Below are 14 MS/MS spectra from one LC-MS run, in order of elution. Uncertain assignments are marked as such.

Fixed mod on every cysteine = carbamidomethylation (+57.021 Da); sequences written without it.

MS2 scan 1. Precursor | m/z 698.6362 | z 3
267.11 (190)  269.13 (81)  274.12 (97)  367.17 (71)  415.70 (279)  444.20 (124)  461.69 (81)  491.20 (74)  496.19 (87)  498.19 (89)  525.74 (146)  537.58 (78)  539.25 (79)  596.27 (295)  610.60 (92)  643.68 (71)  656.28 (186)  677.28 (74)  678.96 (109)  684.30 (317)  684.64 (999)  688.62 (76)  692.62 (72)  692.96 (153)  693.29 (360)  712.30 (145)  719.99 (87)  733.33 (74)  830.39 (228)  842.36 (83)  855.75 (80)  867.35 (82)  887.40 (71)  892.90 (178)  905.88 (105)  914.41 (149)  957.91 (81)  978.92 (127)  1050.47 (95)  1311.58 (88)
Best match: HESGSRQ(deam)SSSYGPHGYGSGR (fairly confident, 85%); alternatively HESGSR(cit)QSSSYGPHGYGSGR (doubtful, 10%)
Fragment ions, assuming the first:
- 267.11: b2+
- 367.17: y7++
- 415.70: y8++
- 444.20: y9++
- 498.19: b5+
- 525.74: y10++
- 539.25: y5+
- 596.27: y6+
- 656.28: y13++
- 692.96: p-NH3+++
- 693.29: p-NH3+++ isotope
- 712.30: y14-NH3++
- 733.33: y7+
- 830.39: y8+
- 842.36: y16++
- 887.40: y9+
- 905.88: y18-NH3++
- 914.41: y18++
- 978.92: y19++
- 1050.47: y10+
- 1311.58: y13+

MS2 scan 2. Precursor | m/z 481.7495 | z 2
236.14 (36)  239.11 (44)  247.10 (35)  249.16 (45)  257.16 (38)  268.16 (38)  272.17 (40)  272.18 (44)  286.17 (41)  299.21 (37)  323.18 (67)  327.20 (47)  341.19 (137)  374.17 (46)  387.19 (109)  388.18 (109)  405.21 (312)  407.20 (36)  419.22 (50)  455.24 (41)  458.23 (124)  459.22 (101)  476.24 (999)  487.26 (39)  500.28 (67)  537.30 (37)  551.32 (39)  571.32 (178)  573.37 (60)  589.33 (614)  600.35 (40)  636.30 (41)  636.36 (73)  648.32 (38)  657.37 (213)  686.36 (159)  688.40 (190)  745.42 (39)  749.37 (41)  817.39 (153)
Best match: (pyro)-EYVIATER (leaning, 75%)
Fragment ions:
- 247.10: a2+
- 268.16: internal-IAT-H2O
- 286.17: internal-IAT
- 374.17: b3+
- 387.19: y3-H2O+
- 388.18: y3-NH3+
- 405.21: y3+
- 458.23: y4-H2O+
- 459.22: y4-NH3+
- 476.24: y4+
- 487.26: b4+
- 571.32: y5-H2O+
- 589.33: y5+
- 688.40: y6+

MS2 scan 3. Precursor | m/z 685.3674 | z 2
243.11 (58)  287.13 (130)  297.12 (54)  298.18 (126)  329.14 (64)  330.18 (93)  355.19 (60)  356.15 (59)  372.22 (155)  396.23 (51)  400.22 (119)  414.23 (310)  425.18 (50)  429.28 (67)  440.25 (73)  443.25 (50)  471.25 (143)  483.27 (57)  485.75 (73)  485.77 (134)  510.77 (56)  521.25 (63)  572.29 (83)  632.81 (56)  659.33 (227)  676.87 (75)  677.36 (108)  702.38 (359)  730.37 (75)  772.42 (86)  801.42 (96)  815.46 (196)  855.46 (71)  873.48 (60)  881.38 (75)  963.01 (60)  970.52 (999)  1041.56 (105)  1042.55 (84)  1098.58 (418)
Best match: TGIGAPTISTGPP(ox)GK (leaning, 70%)
Fragment ions:
- 400.22: b5+
- 414.23: y4+
- 471.25: y5+
- 485.77: y10++
- 572.29: y6+
- 659.33: y7+
- 676.87: p-NH3++
- 677.36: p-NH3++ isotope
- 772.42: y8+
- 855.46: y9-H2O+
- 873.48: y9+
- 970.52: y10+
- 1041.56: y11+
- 1098.58: y12+

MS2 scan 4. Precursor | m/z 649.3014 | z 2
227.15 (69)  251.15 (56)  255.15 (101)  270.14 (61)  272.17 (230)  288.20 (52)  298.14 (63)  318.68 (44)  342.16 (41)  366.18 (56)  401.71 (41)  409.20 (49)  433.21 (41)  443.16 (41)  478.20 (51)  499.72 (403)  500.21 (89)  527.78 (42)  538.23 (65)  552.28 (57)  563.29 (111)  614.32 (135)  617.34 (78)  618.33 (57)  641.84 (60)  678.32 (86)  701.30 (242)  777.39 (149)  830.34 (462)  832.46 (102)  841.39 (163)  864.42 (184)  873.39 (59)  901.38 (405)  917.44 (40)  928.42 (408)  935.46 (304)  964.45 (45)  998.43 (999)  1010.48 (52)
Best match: WLPAEYED(-h2o)HR (leaning, 80%); alternatively WLPAEYE(-h2o)DHR (doubtful, 5%)
Fragment ions, assuming the first:
- 272.17: a2+
- 298.14: internal-PAE
- 409.20: y3+
- 499.72: y8++
- 538.23: y4+
- 701.30: y5+
- 830.34: y6+
- 901.38: y7+
- 998.43: y8+

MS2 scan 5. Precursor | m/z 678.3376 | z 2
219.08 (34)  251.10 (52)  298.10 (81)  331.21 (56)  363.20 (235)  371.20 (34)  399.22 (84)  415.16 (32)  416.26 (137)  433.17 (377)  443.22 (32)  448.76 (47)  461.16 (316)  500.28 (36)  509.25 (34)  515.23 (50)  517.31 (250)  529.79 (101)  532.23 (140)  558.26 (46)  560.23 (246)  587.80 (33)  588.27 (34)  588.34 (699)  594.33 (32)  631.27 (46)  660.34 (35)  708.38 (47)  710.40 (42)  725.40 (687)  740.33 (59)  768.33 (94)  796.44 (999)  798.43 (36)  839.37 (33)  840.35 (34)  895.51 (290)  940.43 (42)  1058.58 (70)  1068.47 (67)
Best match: (pyro)-EADYVAHATQLR (leaning, 75%)
Fragment ions:
- 298.10: b3+
- 363.20: y6++
- 416.26: y3+
- 433.17: a4+
- 461.16: b4+
- 500.28: y4-NH3+
- 517.31: y4+
- 529.79: y9++
- 560.23: b5+
- 588.34: y5+
- 631.27: b6+
- 708.38: y6-NH3+
- 725.40: y6+
- 740.33: a7+
- 768.33: b7+
- 796.44: y7+
- 839.37: b8+
- 895.51: y8+
- 940.43: b9+
- 1058.58: y9+
- 1068.47: b10+

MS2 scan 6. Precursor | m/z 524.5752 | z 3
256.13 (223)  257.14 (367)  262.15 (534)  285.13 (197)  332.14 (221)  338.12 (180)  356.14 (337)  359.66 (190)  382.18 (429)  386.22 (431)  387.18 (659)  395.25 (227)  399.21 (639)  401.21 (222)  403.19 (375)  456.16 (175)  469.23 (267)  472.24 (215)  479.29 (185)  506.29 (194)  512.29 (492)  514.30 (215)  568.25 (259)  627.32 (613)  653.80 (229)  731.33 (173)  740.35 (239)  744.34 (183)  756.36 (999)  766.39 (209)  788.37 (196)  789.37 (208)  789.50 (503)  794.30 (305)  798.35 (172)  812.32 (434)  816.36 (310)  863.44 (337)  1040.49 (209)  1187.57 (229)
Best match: T(-h2o)FHFDSVEDIHSR (doubtful, 15%); alternatively TFHFD(-h2o)SVEDIHSR (doubtful, 15%); alternatively TFHFDS(-h2o)VEDIHSR (doubtful, 10%)
Fragment ions, assuming the first:
- 262.15: y2+
- 382.18: y3-NH3+
- 399.21: y3+
- 512.29: y4+
- 627.32: y5+
- 756.36: y6+
- 788.37: a7+
- 798.35: b7-H2O+
- 816.36: b7+

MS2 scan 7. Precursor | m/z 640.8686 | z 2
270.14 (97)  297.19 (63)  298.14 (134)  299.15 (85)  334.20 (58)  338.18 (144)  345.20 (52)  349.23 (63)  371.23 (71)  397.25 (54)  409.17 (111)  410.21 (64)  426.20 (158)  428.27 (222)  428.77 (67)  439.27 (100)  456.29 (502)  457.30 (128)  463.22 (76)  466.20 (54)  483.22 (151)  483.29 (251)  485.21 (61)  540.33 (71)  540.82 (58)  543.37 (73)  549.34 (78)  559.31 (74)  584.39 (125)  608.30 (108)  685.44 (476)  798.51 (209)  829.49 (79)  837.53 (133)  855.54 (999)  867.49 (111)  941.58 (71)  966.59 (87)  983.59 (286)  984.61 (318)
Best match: unassigned

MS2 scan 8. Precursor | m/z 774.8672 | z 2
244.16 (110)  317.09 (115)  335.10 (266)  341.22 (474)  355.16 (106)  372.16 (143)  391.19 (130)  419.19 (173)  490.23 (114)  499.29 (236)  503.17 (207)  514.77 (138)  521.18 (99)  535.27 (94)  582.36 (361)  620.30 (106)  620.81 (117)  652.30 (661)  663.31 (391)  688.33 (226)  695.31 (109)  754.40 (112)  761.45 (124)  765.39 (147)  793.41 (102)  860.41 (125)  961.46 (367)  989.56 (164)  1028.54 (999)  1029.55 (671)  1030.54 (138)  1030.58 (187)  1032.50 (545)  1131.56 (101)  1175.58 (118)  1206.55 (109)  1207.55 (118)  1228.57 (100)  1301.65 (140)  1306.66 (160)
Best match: SCSWPAYEGGLPPK (leaning, 70%)
Fragment ions:
- 244.16: y2+
- 317.09: b3-H2O+
- 335.10: b3+
- 341.22: y3+
- 503.17: b4-H2O+
- 514.77: y10++
- 521.18: b4+
- 1028.54: y10+
- 1301.65: y12+

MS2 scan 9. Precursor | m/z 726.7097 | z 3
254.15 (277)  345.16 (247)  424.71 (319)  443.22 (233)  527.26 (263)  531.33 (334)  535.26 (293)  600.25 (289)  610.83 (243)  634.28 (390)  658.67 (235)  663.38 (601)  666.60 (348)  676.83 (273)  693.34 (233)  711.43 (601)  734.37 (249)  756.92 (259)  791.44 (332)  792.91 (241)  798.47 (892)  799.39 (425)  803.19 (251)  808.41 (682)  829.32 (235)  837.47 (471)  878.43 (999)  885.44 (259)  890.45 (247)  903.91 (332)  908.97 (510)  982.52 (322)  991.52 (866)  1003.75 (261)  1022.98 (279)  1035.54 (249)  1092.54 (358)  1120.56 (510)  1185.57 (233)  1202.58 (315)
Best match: VN(deam)FEIHPEGENISASPLPVK (tentative, 60%); alternatively VNFEIHPEGENISASPLPVK isolated at M+1 (doubtful, 15%)
Fragment ions, assuming the first:
- 634.28: b11++
- 711.43: y7+
- 798.47: y8+
- 908.97: y17++
- 982.52: y18++

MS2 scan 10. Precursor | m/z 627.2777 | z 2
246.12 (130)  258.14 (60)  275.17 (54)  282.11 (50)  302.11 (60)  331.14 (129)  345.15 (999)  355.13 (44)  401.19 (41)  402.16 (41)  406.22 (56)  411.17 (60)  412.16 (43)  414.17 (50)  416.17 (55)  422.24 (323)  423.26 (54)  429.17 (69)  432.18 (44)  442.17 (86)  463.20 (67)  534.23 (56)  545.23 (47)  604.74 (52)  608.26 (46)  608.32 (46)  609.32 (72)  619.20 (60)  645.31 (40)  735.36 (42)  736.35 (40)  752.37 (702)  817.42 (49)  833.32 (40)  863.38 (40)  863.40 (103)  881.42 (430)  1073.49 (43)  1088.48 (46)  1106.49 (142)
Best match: FD(-h2o)GAEGSWFQK (fairly confident, 85%)
Fragment ions:
- 258.14: y2-NH3+
- 275.17: y2+
- 302.11: b3+
- 331.14: internal-GSW
- 422.24: y3+
- 545.23: y10-NH3++
- 608.32: y4+
- 752.37: y6+
- 863.40: y7-H2O+
- 881.42: y7+
- 1088.48: y10-H2O+
- 1106.49: y10+

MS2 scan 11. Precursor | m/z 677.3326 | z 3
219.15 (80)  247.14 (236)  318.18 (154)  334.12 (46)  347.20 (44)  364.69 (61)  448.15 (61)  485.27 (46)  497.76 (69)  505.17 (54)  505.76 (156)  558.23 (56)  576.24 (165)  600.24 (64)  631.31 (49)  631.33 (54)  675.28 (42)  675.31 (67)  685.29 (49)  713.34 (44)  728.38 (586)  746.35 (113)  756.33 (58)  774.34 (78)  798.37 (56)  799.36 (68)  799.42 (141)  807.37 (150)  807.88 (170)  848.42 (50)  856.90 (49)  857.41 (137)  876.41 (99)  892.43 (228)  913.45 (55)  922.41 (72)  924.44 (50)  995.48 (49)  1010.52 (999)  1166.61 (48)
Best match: FVAVGDW(diox)GGVPNAPFHTAR (tentative, 40%)
Fragment ions:
- 219.15: a2+
- 247.14: b2+
- 318.18: b3+
- 347.20: y3+
- 364.69: y6++
- 448.15: internal-GDW(diox)G
- 505.76: y9++
- 631.33: y5+
- 728.38: y6+
- 798.37: y15-H2O++
- 799.42: y7+
- 807.37: b7+
- 856.90: y16++
- 892.43: y17++
- 913.45: y8+
- 1010.52: y9+
- 1166.61: y11+

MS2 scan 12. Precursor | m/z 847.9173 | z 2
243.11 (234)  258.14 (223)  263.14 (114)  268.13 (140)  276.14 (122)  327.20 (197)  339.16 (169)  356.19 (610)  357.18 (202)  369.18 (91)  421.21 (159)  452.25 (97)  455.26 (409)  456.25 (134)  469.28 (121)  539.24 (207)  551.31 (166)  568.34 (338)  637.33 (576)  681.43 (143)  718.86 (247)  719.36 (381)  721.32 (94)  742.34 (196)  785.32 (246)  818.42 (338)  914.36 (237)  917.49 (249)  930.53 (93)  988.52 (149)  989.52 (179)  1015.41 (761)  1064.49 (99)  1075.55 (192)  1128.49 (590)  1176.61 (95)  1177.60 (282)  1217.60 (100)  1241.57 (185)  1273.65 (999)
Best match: unassigned

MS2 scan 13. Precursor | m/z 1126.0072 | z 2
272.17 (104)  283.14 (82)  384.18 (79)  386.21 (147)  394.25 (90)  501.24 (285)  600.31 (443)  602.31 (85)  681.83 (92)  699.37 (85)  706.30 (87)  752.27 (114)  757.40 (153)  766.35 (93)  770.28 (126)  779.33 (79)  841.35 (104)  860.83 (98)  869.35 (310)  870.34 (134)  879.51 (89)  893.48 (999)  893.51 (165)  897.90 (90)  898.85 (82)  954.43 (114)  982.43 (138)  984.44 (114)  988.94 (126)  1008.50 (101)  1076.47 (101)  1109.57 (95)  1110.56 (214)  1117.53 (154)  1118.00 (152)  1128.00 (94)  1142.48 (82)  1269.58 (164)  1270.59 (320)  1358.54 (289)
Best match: YLCW(diox)DVLCTDPPVVDNPR (fairly confident, 85%)
Fragment ions:
- 272.17: y2+
- 386.21: y3+
- 501.24: y4+
- 600.31: y5+
- 699.37: y6+
- 752.27: b5-H2O+
- 770.28: b5+
- 869.35: b6+
- 893.48: y8+
- 954.43: a7+
- 982.43: b7+
- 1008.50: y9+
- 1109.57: y10+
- 1142.48: b8+
- 1269.58: y11+
- 1358.54: b10+

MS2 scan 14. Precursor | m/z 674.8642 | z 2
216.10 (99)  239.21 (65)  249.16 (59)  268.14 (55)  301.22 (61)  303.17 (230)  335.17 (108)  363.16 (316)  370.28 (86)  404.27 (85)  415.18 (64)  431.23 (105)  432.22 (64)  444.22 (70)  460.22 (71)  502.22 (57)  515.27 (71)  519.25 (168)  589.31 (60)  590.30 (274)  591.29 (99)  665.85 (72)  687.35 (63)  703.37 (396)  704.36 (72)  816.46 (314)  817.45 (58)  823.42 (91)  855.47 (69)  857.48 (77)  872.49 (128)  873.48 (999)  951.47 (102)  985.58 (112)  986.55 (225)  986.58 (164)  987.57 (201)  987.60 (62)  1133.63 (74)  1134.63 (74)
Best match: TNFLGLLATN(deam)QR (fairly confident, 95%); alternatively TNFLGLLATNQ(deam)R (doubtful, 5%)
Fragment ions, assuming the first:
- 216.10: b2+
- 303.17: y2+
- 335.17: a3+
- 363.16: b3+
- 432.22: internal-NFLG
- 502.22: y4-NH3+
- 515.27: b5-H2O+
- 519.25: y4+
- 590.30: y5+
- 665.85: p-H2O++
- 703.37: y6+
- 816.46: y7+
- 855.47: y8-H2O+
- 873.48: y8+
- 986.55: y9+
- 1133.63: y10+
- 1134.63: y10+ isotope

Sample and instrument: The origin of the sample is Mus musculus. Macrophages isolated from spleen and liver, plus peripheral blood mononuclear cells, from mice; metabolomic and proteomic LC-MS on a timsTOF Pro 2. The sample: material: spleen macrophages; health: beta-thalassemia; genotype: Hbbth3/+ (heterozygous beta1/beta2 globin deletion). Digestion: trypsin. MS instrument: timsTOF Pro 2.